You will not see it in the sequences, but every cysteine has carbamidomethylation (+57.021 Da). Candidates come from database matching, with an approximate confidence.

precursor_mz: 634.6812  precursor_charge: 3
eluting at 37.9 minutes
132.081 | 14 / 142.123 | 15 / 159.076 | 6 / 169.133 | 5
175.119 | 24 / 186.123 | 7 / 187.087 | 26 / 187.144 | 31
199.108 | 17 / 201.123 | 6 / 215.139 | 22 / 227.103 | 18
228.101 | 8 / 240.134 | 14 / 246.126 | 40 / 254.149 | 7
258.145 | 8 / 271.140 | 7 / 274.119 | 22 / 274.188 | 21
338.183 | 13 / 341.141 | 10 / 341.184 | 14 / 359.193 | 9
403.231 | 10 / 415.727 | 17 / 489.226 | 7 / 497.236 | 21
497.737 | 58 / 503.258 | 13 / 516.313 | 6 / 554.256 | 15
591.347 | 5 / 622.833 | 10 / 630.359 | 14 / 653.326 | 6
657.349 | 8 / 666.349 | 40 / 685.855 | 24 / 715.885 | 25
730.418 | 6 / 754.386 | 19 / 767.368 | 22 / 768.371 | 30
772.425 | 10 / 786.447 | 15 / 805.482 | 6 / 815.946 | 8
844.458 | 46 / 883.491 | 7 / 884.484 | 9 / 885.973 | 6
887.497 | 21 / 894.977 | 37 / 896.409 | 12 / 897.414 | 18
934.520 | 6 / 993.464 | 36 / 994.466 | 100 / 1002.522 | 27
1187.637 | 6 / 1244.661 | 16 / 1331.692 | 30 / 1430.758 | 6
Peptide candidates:
1) ITGSLVSGGKDTGVNIEVR (99%)
Mods: none
Monoisotopic mass: 1901.0218 Da
Precursor error: -0.0 ppm
Bonds covered: 17 of 18
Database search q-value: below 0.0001
Species: Frankia alni
Annotated peaks:
132.081 | 14 <none> / 142.123 | 15 <none> / 159.076 | 6 <internal TG> / 169.133 | 5 <none>
175.119 | 24 <y1> / 186.123 | 7 <internal GK> / 187.087 | 26 <none> / 187.144 | 31 <a2>
199.108 | 17 <none> / 201.123 | 6 <internal SL> / 215.139 | 22 <b2> / 227.103 | 18 <none>
228.101 | 8 <none> / 240.134 | 14 <internal GSL-H2O> / 246.126 | 40 <none> / 254.149 | 7 <b3-H2O>
258.145 | 8 <internal GSL> / 271.140 | 7 <internal GVN> / 274.119 | 22 <none> / 274.188 | 21 <y2>
338.183 | 13 <none> / 341.141 | 10 <none> / 341.184 | 14 <b4-H2O> / 359.193 | 9 <b4>
403.231 | 10 <y3> / 415.727 | 17 <none> / 489.226 | 7 <none> / 497.236 | 21 <none>
497.737 | 58 <none> / 503.258 | 13 <none> / 516.313 | 6 <y4> / 554.256 | 15 <none>
591.347 | 5 <none> / 622.833 | 10 <y12 2+> / 630.359 | 14 <y5> / 653.326 | 6 <none>
657.349 | 8 <y13-H2O 2+> / 666.349 | 40 <y13 2+> / 685.855 | 24 <none> / 715.885 | 25 <y14 2+>
730.418 | 6 <none> / 754.386 | 19 <none> / 767.368 | 22 <none> / 768.371 | 30 <none>
772.425 | 10 <b9> / 786.447 | 15 <y7> / 805.482 | 6 <none> / 815.946 | 8 <y16 2+>
844.458 | 46 <y17 2+> / 883.491 | 7 <b10-NH3> / 884.484 | 9 <none> / 885.973 | 6 <y18-H2O 2+>
887.497 | 21 <y8> / 894.977 | 37 <y18 2+> / 896.409 | 12 <none> / 897.414 | 18 <none>
934.520 | 6 <none> / 993.464 | 36 <none> / 994.466 | 100 <none> / 1002.522 | 27 <y9>
1187.637 | 6 <y11> / 1244.661 | 16 <y12> / 1331.692 | 30 <y13> / 1430.758 | 6 <y14>
Probable co-eluting peptide: SWPENVSEYR [z=2] - b2 274.119, y2 338.183, y4 554.256, y5 653.326, y6 767.368, y7 896.409, y8 993.464

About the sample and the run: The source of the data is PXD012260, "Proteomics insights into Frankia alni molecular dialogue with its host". Sample origin: Frankia alni ACN14a. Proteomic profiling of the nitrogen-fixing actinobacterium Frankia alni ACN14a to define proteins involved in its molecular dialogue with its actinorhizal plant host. Conditions of this sample: strain: ACN14a. The proteins had been digested by trypsin. Source instrument: Q Exactive.